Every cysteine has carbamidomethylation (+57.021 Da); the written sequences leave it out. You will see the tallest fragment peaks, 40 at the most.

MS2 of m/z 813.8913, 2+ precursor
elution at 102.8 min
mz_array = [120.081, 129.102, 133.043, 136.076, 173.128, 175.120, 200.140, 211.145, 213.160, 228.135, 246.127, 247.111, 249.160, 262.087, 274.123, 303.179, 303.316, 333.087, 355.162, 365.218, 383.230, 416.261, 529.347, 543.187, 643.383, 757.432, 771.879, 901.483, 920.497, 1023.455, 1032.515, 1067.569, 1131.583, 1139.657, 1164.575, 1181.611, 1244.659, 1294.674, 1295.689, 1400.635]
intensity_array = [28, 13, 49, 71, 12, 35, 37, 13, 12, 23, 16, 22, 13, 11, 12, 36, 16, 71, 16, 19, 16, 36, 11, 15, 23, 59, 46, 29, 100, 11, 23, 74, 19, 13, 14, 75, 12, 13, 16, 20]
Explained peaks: 175.120 y_1 +R, 303.179 y_2 +Q, 416.261 y_3 +L, 529.347 y_4 +I, 643.383 y_5 +N, 757.432 y_6 +N, 920.497 y_7 +Y, 1067.569 y_8 +F, 1181.611 y_9 +N, 1294.674 y_10 +L, 333.087 b_3 +GDC, 1164.575 y_9-NH3, 543.187 b_5-NH3, 200.140 internal LN-CO, 228.135 internal LN, 246.127 internal CL-CO, 274.123 internal CL, 120.081 imm(F), 133.043 imm(C(cam)), 136.076 imm(Y), 1295.689 y_10+i
Assignment: GDCLNFYNNILQR
Estimated probability: 99%
Mods: only the fixed ones; Chemical formula: C70H107N21O22S; Precursor error: +3.7 ppm; Share of listed intensity explained: 71%; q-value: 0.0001; Residues whose order the peaks leave open: G1-C3

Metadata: Digest: trypsin. Fragmentation was done with HCD.